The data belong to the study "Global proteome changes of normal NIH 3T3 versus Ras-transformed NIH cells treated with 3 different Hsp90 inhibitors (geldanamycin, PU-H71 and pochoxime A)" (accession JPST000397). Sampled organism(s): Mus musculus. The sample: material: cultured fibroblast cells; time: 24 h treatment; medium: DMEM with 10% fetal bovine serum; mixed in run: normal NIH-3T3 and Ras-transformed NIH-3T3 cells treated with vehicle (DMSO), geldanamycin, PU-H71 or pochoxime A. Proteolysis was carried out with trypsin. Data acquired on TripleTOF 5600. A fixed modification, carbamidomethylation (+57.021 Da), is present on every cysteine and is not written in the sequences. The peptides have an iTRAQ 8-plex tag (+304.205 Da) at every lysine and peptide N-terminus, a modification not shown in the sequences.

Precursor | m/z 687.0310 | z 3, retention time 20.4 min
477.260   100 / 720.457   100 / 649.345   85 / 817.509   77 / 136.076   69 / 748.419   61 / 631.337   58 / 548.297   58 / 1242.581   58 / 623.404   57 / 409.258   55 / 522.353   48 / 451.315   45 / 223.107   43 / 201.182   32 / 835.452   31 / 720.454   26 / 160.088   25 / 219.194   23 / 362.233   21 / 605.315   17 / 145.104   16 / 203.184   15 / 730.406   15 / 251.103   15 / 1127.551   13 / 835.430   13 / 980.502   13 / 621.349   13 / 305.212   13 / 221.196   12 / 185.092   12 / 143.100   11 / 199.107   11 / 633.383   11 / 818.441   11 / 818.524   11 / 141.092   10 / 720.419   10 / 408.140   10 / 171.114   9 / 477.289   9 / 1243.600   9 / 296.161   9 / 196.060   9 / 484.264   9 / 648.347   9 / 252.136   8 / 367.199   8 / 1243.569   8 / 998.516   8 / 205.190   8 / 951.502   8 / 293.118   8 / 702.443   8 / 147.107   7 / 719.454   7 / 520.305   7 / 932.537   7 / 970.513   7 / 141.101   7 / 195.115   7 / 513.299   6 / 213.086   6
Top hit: GDATVSYEDPPTAK, probability 0.99
Modified residues: only the fixed ones; Molecular formula: C76[13C]14H143N21[15N]2O31; Theoretical neutral mass: 2058.0731 Da; Mass error: -0.9 ppm; Bond coverage: 13 of 13; Protein: RNA-binding protein EWS (Ewsr1, Q61545); Position in protein: 410-423; Residues whose order the peaks leave open: none
Matched peaks:
  136.076 Imm-Y
  171.114 int(PT-CO)
  185.092 int(DP-CO)
  195.115 int(PP)
  199.107 int(PT)
  213.086 int(DP)
  223.107 int(SY-CO)
  251.103 int(SY)
  296.161 int(PPT)
  305.212 tag ion
  362.233 b1
  367.199 int(PPTA)
  408.140 int(YED)
  409.258 y5 2+
  451.315 y1
  477.260 b2
  520.305 a3
  522.353 y2
  548.297 b3
  621.349 a4
  623.404 y3
  631.337 b4-H2O
  649.345 b4
  702.443 y4-H2O
  720.419 a5
  720.457 y4
  730.406 b5-H2O
  748.419 b5
  817.509 y5
  835.452 b6
  932.537 y6
  970.513 a7
  980.502 b7-H2O
  998.516 b7
  1127.551 b8
  1242.581 b9